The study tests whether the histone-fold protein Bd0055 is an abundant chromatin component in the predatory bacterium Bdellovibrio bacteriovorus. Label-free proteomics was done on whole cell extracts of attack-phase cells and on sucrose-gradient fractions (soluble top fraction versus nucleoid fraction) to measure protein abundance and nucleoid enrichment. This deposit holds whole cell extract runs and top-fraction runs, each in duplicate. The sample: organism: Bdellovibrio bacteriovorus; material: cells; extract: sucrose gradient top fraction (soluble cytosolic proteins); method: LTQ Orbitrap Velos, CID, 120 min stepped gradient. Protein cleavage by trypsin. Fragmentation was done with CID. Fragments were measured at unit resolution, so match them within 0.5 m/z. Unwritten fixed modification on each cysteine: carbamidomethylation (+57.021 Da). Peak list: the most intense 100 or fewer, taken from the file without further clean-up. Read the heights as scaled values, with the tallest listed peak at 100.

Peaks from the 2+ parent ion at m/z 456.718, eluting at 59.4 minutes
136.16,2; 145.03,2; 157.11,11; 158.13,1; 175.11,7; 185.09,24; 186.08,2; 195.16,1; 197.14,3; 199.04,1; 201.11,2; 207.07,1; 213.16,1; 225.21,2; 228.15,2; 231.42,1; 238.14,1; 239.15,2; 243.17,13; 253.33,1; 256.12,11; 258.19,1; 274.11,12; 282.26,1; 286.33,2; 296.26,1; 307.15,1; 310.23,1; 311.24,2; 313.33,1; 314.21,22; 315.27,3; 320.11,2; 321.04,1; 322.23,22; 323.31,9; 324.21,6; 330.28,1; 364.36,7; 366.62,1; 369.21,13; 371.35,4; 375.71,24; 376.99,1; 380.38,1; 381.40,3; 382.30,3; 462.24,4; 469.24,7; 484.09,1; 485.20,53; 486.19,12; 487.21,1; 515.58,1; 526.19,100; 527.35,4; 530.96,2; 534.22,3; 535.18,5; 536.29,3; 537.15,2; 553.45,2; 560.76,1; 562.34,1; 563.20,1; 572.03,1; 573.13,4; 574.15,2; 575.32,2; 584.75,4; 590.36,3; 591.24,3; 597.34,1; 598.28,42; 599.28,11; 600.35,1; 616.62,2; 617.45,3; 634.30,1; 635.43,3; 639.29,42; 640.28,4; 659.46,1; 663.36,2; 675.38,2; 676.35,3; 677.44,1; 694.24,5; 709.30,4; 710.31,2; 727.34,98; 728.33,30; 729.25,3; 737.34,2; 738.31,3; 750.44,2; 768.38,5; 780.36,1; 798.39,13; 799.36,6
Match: GSELGM(ox)FR
Certainty: almost certain, 99%
Lower-ranked matches: -
Elemental formula: C38H61N11O13S
Intensity explained: 36%
Measured neutral mass: 911.421 Da
Residues whose order the peaks leave open: G1-S2
Interpreted peaks:
157.11  y1-H2O
175.11  y1
256.12  b3-H2O
274.11  b3
322.23  y2
369.21  b4-H2O
375.71  y6-H2O^2
469.24  y3
526.19  y4
527.35  y4 isotope
591.24  b6
639.29  y5
640.28  y5 isotope
738.31  b7
750.44  y6-H2O
768.38  y6